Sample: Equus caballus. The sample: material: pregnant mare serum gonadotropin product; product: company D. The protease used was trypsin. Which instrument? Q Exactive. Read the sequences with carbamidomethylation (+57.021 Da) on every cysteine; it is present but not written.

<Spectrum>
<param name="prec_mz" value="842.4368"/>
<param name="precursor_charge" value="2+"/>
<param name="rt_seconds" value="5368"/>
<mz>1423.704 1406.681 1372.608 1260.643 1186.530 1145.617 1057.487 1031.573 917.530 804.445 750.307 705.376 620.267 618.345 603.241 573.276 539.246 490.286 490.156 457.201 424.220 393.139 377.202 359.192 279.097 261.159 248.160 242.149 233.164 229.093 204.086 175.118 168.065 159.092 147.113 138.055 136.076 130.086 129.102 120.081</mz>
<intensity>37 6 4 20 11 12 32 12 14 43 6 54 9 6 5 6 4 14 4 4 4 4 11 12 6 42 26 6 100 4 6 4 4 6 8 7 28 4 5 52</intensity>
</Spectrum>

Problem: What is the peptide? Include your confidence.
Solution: {"FIYDNNLVSQLETK": 0.99}

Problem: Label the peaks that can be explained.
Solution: 233.16: a2, 705.38: y6, 120.08: F immonium, 804.45: y7, 261.16: b2, 1423.70: y12, 136.08: Y immonium, 248.16: y2, 1260.64: y11, 917.53: y8, 490.29: y4, 1031.57: y9, 1145.62: y10, 359.19: y3-18, 377.20: y3, 147.11: y1, 1406.68: y12-17, 618.35: y5, 750.31: b6-17, 279.10: internal-YD, 129.10: y1-18, 229.09: internal-NN, 539.25: b4, 393.14: internal-YDN, 457.20: internal-DNNL, 424.22: b3, 130.09: y1-17
Apparently also in the isolation window: LGAAWEPVCGAPWDR/2 at m/z 842.90, with 175.12: y1, 242.15: b3, 573.28: y4, 1057.49: y9, 1186.53: y10, 1372.61: y11